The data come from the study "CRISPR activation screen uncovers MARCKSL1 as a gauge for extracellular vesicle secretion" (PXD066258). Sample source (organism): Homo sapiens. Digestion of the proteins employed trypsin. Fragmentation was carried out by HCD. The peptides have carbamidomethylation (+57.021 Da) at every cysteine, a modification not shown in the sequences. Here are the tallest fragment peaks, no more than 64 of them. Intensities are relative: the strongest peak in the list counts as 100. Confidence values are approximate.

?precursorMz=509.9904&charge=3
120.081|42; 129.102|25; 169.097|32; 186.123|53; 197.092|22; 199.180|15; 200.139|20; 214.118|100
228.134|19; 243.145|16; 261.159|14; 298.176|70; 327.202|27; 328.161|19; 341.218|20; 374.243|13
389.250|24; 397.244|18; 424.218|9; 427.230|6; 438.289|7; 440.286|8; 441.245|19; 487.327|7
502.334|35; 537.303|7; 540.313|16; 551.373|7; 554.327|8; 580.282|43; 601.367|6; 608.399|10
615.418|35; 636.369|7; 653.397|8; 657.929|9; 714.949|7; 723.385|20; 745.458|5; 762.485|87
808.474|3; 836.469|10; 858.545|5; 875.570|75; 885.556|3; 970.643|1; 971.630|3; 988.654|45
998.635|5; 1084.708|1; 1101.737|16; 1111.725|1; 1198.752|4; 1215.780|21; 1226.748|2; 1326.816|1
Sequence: VNVNLLIFLLNKK
P(correct): 0.98
Other candidates: none
Error: -3.6 ppm | Intensity explained: 77% | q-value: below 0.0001 | Observed mass: 1526.949 Da | Order taken from the database: N11-K13
Ions assigned: 389.250: y3, 502.334: y4, 615.418: y5, 762.485: y6, 875.570: y7, 438.289: y7++, 988.654: y8, 1101.737: y9, 551.373: y9++, 1215.780: y10, 608.399: y10++, 657.929: y11++, 714.949: y12++, 214.118: b2, 427.230: b4, 540.313: b5, 653.397: b6, 129.102: y1-H2O, 745.458: y6-NH3, 858.545: y7-NH3, 971.630: y8-NH3, 1084.708: y9-NH3, 1198.752: y10-NH3, 197.092: b2-NH3, 636.369: b6-NH3, 186.123: a2, 200.139: NL-CO internal, 228.134: NL internal, 243.145: NK internal, 261.159: IF internal, 327.202: VNL internal, 328.161: NVN internal, 341.218: NLL internal, 374.243: LIF internal, 440.286: VNLL internal, 441.245: NVNL internal, 487.327: LLIF internal, 120.081: Imm-F